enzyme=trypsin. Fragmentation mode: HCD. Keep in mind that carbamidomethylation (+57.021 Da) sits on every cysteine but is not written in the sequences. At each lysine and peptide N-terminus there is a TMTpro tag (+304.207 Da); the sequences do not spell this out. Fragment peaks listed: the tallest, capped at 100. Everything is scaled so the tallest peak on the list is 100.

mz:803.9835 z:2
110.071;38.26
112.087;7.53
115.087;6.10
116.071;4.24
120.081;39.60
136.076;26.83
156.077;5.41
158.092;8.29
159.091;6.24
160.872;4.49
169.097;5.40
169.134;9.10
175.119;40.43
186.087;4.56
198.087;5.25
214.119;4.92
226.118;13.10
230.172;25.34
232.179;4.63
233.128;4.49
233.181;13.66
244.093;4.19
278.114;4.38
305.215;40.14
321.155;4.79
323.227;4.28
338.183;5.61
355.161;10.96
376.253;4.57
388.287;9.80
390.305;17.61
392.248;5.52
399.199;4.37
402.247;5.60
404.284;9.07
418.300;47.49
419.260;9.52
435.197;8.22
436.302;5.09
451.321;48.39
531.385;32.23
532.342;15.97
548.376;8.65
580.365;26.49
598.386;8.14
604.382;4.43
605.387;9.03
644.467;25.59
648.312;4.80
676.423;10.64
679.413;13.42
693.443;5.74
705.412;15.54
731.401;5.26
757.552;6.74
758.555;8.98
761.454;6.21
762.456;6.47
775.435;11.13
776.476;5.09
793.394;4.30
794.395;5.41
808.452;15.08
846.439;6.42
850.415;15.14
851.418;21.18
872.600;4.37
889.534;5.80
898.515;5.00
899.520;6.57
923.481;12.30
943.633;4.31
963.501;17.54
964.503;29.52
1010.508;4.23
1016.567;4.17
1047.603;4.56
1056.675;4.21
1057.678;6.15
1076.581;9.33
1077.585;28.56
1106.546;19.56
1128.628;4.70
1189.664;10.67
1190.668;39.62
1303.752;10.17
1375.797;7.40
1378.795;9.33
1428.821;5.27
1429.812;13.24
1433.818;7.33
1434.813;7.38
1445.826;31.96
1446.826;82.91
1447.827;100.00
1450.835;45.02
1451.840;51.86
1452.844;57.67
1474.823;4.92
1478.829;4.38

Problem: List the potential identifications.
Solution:
1. LLILGGANVNYR, 0.99

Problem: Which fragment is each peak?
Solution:
175.12,y1 +R
338.18,y2 +Y
793.39,y7
850.42,y8 +G
963.50,y9 +L
1076.58,y10 +I
1189.66,y11 +L
418.30,b1 +L
531.39,b2 +L
644.47,b3 +I
757.55,b4 +L
1056.68,b8
158.09,y1-17
321.16,y2-17
435.20,y3-17
648.31,y5-17
390.31,a1
112.09,imm(R-17)
136.08,imm(Y)
305.22,cleaved tag

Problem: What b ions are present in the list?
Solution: b1, b2, b3, b4 and b8.

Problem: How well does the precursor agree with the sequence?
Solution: With a calculated m/z of 803.9836, the error comes to -0.2 ppm.

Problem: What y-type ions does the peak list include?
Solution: y1, y2, y7, y8, y9, y10 and y11.

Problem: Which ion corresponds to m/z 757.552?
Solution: m/z 757.552 is labelled b4, which refers to the first 4 residues (LLIL), charge 1+.